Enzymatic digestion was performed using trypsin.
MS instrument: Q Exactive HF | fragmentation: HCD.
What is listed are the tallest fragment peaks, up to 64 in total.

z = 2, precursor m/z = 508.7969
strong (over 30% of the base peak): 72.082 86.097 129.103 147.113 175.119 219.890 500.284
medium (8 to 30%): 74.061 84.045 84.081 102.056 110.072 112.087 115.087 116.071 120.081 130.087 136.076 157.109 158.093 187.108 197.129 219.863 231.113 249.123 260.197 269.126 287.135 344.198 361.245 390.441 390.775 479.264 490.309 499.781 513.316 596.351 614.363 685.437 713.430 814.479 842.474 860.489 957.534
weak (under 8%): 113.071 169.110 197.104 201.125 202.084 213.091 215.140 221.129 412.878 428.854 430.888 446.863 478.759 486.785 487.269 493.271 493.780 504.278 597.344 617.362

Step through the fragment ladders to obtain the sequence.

A neutral mass of 1015.579 Da follows from the precursor at m/z 508.7969 with charge 2+.

In the y series, reading runs from the C-terminus and begins at water plus a proton (19.018):
y1 175.119: +156.101 = R
y? 504.278: +329.159 = residues left unassigned
y? 617.362: +113.084 = L/I
y? 860.489: +243.127 = a gap that fits D + K, or R + S (order open)
MH+ exceeds the last y ion by 156.10, corresponding to R

b series from the N-terminal end, starting value H+ (1.007):
b? 513.316: +512.309 = residues left unassigned
b? 614.363: +101.047 = T
b? 713.430: +99.067 = V
b? 842.474: +129.044 = E
Interval from the last b ion to the full peptide (MH+ less H2O): 156.10 = R

So far the sequence reads R[243.127]LTVER, with masses in place of the unread parts. L stands for leucine or isoleucine, which have the same mass.

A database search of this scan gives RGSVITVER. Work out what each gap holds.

243.127: GSV, 243.122 by calculation
Total: 1015.577 Da calculated, 1015.579 Da from the precursor.

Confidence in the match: 0.99
Assigned peaks:
y1: 175.12
precursor-17^2: 500.28
immonium L/I: 86.10
immonium V: 72.08
y8: 860.49
immonium R-17: 112.09
b8: 842.47
a8: 814.48
y1-18: 157.11
b6: 614.36
immonium E: 102.06
y1-17: 158.09
immonium E-18: 84.05
y2-17: 287.14
a7: 685.44
b7: 713.43
immonium T: 74.06
b5: 513.32
b6-18: 596.35
b2-17: 197.10
y4: 504.28
y5: 617.36